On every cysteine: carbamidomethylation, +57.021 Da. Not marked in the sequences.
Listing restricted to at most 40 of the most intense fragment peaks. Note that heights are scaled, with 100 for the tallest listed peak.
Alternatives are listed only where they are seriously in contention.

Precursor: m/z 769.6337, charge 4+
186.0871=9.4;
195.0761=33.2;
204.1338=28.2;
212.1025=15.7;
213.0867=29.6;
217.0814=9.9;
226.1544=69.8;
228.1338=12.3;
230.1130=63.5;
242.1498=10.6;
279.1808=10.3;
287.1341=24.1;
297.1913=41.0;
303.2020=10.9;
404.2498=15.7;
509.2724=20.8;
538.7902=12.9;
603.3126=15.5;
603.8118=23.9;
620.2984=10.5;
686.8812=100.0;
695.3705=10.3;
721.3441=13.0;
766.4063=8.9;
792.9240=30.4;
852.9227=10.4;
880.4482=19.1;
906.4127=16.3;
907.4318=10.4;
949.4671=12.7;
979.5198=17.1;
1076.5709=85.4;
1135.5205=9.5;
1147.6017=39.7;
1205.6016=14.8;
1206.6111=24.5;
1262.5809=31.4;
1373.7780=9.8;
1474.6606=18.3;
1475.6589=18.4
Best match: TQGANCDFKIQIDPDPKAPVNAYQTVGK
Reliability: 99%
Molecular formula: C134H211N37O44S
Calculated monoisotopic mass: 3074.5131 Da
Precursor mass error: -2.4 ppm
Matched intensity: 75%
Cleavages seen: 14 of 27
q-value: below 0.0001
Protein match: Peptidase, M48 family (SPO0939, Q5LUW3)
Protein positions: 65-92
Species: Ruegeria pomeroyi
Neutral mass: 3074.506 Da
Order taken from the database: T1-Q2, A4-I10, Q11-D13, P14-D15, P16-K17, Y23-Q24, G27-K28
Peak identities:
186.0871=9.4 <internal QG>;
195.0761=33.2 <none>;
204.1338=28.2 <y2>;
212.1025=15.7 <b2-H2O>;
213.0867=29.6 <b2-NH3>;
217.0814=9.9 <none>;
226.1544=69.8 <internal PK>;
228.1338=12.3 <none>;
230.1130=63.5 <b2>;
242.1498=10.6 <internal IQ>;
279.1808=10.3 <none>;
287.1341=24.1 <b3>;
297.1913=41.0 <internal PKA>;
303.2020=10.9 <y3>;
404.2498=15.7 <y4>;
509.2724=20.8 <internal PDPKA>;
538.7902=12.9 <y10^2>;
603.3126=15.5 <none>;
603.8118=23.9 <none>;
620.2984=10.5 <none>;
686.8812=100.0 <y13^2>;
695.3705=10.3 <y6>;
721.3441=13.0 <none>;
766.4063=8.9 <y7>;
792.9240=30.4 <y15^2>;
852.9227=10.4 <none>;
880.4482=19.1 <y8>;
906.4127=16.3 <none>;
907.4318=10.4 <none>;
949.4671=12.7 <y26^3>;
979.5198=17.1 <y9>;
1076.5709=85.4 <y10>;
1135.5205=9.5 <b10>;
1147.6017=39.7 <y11>;
1205.6016=14.8 <none>;
1206.6111=24.5 <none>;
1262.5809=31.4 <none>;
1373.7780=9.8 <none>;
1474.6606=18.3 <b13-NH3>;
1475.6589=18.4 <b13-NH3 iso1>

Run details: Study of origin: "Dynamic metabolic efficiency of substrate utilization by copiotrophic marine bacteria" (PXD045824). Species in the dataset: Alteromonas macleodii and Ruegeria pomeroyi DSS-3. The sample: strain: DSS-3; material: cells; medium: acetate. Proteins were digested with trypsin. The instrument in this experiment was Orbitrap Fusion.